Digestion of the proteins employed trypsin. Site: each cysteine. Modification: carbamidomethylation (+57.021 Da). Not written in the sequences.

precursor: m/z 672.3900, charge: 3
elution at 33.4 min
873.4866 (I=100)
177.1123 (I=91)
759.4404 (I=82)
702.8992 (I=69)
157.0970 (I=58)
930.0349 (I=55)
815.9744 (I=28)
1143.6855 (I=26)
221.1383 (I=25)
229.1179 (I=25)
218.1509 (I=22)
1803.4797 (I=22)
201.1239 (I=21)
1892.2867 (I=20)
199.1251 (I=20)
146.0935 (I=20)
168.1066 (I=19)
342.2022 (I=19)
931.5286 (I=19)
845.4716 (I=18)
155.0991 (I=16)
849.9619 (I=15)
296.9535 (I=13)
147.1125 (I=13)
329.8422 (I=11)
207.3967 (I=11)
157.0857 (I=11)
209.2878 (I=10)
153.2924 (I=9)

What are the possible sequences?
GVLDLLNFGLKNELASLAK
Assignment confidence: 0.99

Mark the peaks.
[(147.1125, "y(1)"), (218.1509, "y(2)"), (845.4716, "y(8)"), (1143.6855, "y(11)"), (702.8992, "y(13)^2+"), (759.4404, "y(14)^2+"), (815.9744, "y(15)^2+"), (873.4866, "y(16)^2+"), (930.0349, "y(17)^2+"), (157.0970, "b(2)"), (201.1239, "y(2)-NH3"), (229.1179, "internal LD"), (342.2022, "internal LDL")]

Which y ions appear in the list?
y1, y2, y8, y11, y13, y14, y15, y16 and y17.

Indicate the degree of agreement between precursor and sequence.
The calculated m/z comes out at 672.3894, for an error of +0.9 ppm.

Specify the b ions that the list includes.
b2.

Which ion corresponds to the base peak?
Peak at m/z 873.4866, assigned y(16)^2+: the last 16 residues (DLLNFGLKNELASLAK), charge 2+.